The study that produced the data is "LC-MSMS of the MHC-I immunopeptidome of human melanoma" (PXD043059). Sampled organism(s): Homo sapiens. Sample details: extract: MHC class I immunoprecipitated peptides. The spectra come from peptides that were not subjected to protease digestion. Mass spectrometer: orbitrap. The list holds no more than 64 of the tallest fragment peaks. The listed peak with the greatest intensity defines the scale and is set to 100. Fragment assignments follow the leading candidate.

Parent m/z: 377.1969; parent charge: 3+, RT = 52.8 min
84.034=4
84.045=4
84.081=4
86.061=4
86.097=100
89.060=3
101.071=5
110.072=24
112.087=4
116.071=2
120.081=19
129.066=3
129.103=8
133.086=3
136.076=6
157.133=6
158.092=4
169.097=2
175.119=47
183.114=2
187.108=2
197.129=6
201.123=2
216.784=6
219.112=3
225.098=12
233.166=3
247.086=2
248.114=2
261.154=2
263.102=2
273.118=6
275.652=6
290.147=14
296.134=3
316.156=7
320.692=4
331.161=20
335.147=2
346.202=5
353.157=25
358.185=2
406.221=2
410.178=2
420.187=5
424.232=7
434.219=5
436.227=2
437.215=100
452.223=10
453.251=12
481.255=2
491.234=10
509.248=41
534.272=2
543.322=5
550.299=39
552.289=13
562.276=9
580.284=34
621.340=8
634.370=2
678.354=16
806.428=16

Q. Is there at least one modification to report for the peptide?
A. No modification to report.

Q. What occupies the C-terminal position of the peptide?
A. Arginine (R)

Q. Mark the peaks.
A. 86.097 [imm. L/I], 101.071 [int AG-28], 110.072 [imm. H], 112.087 [imm. R-17], 120.081 [imm. F], 129.066 [int AG], 158.092 [y(1)-17], 175.119 [y(1)], 219.112 [y(3)^2], 225.098 [b(2)], 263.102 [int FD], 273.118 [y(2)-17], 275.652 [y(4)^2], 290.147 [y(2)], 296.134 [b(3)], 335.147 [b(4)-18], 353.157 [b(4)], 420.187 [y(3)-17], 424.232 [a(5)], 434.219 [b(5)-18], 437.215 [y(3)], 452.223 [b(5)], 453.251 [y(9)^2], 481.255 [a(6)], 491.234 [b(6)-18], 509.248 [b(6)], 550.299 [y(4)], 552.289 [a(7)], 562.276 [b(7)-18], 580.284 [b(7)], 621.340 [y(5)], 678.354 [y(6)]

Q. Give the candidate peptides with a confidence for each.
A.
1. HSAGVGAIFDR, probability 99%

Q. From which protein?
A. Retinoic acid receptor RXR-beta (RXRB, P28702), residues 409 to 419; it is shared, with other genes numbering 1.

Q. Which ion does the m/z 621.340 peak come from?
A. At m/z 621.340 the ion is y(5), which denotes the last 5 residues (AIFDR), charge 1+.

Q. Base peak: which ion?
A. mz=437.215; ion=y(3); description=the last 3 residues (FDR), charge 1+